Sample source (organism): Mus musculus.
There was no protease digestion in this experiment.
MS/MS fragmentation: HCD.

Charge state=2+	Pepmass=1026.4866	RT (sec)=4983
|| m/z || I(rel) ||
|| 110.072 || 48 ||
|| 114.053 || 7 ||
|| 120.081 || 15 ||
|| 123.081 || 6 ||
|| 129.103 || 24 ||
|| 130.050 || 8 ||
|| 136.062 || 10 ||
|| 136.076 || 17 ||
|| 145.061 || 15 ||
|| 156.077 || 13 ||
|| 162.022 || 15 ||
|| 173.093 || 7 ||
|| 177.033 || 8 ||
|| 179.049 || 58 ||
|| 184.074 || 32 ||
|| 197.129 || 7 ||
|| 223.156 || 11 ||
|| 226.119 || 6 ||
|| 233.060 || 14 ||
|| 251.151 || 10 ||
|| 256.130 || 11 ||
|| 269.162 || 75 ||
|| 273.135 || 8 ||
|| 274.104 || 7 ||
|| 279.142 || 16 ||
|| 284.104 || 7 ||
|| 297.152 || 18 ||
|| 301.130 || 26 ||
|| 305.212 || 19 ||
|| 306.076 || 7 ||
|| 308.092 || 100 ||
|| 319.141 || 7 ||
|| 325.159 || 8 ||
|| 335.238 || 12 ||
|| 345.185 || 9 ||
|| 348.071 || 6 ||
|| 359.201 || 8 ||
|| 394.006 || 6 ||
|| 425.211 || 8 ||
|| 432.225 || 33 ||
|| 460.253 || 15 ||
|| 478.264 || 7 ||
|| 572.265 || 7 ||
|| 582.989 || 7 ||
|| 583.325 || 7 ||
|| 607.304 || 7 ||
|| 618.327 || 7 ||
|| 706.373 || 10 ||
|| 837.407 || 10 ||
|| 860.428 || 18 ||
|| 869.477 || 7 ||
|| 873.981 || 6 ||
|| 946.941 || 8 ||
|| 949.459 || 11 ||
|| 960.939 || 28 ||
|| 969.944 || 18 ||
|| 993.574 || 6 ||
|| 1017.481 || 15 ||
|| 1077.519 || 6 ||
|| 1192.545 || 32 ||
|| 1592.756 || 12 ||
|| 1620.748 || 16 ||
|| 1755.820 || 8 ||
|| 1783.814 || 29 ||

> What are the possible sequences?
GYRMVVNEGADGGQSVYHI (almost certain)

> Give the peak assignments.
269.162 [y2 +HI], 432.225 [y3 +Y], 618.327 [y5 +SV], 860.428 [y8 +GGQ], 607.304 [b5], 706.373 [b6 +V], 949.459 [b8 +NE], 1077.519 [b10 +GA], 1192.545 [b11 +D], 1620.748 [b16], 1783.814 [b17 +Y], 960.939 [b18^2 +H], 251.151 [y2-18], 1592.756 [a16], 1755.820 [a17], 1017.481 [prec-18^2], 110.072 [imm H], 136.076 [imm Y]

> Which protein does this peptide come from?
Adenosine 5'-monophosphoramidase HINT1 (Hint1, P70349), residues 93 to 111.

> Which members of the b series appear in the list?
b5, b6, b8, b10, b11, b16, b17 and b18.

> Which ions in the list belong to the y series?
y2, y3, y5 and y8.

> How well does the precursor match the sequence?
The m/z calculates to 1026.4838, so the error is +2.7 ppm.